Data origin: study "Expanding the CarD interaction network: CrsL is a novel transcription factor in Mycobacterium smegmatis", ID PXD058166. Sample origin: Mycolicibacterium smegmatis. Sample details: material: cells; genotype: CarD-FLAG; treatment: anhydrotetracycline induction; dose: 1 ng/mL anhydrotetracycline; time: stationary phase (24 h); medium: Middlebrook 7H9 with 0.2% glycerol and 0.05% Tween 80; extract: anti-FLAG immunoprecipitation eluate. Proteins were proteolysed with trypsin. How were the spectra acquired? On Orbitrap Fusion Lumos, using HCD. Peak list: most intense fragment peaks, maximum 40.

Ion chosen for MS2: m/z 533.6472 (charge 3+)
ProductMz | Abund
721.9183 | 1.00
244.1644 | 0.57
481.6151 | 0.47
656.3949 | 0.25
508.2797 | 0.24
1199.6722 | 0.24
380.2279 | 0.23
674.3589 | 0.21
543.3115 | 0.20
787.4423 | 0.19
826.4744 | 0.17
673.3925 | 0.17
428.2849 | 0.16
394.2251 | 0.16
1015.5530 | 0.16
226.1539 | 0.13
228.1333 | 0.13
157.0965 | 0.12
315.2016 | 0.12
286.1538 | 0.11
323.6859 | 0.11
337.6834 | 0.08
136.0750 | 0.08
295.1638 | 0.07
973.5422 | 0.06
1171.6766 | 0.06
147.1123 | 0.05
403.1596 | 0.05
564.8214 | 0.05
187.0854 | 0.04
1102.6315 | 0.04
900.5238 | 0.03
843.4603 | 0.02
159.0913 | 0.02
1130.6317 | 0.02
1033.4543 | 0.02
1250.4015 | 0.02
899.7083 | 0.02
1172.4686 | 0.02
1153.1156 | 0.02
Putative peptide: GVPSRLGYLLDLAPK - very high, 99%
Modified residues: none
Formula: C74H123N19O20
Calculated mass: 1597.9192 Da
Intensity explained: 60%
Bond coverage: 8 of 14
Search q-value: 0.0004
Protein's organism: Mycolicibacterium smegmatis
Precursor neutral mass: 1597.920 Da
Annotated peaks: y13^2 at 721.9183, y2 at 244.1644, y13^3 at 481.6151, y6 at 656.3949, int PSRLGY at 674.3589, y5 at 543.3115, y12^2 at 673.3925, y4 at 428.2849, a3 at 226.1539, b2 at 157.0965, y3 at 315.2016, Imm-Y at 136.0750, y1 at 147.1123